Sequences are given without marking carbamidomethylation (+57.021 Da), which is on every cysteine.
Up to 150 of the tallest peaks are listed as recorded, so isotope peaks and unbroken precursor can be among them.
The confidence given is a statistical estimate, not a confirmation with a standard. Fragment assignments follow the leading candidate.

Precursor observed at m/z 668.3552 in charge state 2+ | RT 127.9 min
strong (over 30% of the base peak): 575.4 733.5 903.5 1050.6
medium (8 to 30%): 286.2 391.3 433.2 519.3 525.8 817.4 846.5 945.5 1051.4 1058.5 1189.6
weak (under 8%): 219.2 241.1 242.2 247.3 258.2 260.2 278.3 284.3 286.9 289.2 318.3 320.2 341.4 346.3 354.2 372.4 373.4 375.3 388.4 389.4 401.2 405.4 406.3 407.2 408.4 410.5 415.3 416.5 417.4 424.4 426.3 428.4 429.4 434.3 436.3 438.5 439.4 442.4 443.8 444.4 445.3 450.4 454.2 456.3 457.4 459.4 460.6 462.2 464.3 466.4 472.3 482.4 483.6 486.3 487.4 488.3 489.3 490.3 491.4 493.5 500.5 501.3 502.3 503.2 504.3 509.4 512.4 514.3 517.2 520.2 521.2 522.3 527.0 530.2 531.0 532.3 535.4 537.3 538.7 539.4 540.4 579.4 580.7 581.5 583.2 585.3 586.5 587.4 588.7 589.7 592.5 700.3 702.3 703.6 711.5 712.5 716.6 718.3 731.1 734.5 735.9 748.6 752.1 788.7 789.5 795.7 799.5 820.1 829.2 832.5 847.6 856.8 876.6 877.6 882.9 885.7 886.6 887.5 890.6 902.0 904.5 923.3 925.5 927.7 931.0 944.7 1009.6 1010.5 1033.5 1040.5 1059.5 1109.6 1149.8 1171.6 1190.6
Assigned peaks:
y9 1050.6
y8 903.5
y6 733.5
y10++ 575.4
y9++ 525.8
b3 286.2
y7 846.5
b11 1189.6
b4 433.2
y4 519.3
b8 817.4
b10 1058.5
y3 391.3
b9 945.5
y9 13C 1051.4
b5 490.3
b7 718.3
b6-H2O 585.3
y2 278.3
y8 13C 904.5
a4 405.4
y4-H2O 501.3
a5 462.2
y6 13C 734.5
b10 13C 1059.5
b11 13C 1190.6
y4 13C 520.2
y7 13C 847.6
b4 13C 434.3
b5 13C 491.4
Ranking: {"DAVFGLDVQLMK": "secure"}
Modified residues: none; Elemental formula: C60H98N14O18S

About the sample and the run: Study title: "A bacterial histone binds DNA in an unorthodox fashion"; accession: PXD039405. Conditions of this sample: organism: Bdellovibrio bacteriovorus; material: cells; extract: sucrose gradient top fraction (soluble cytosolic proteins); method: LTQ Orbitrap Velos, CID, 120 min stepped gradient. The protein sample was treated with trypsin for digestion. These are CID spectra. Fragments were measured at unit resolution, so match them within 0.5 m/z.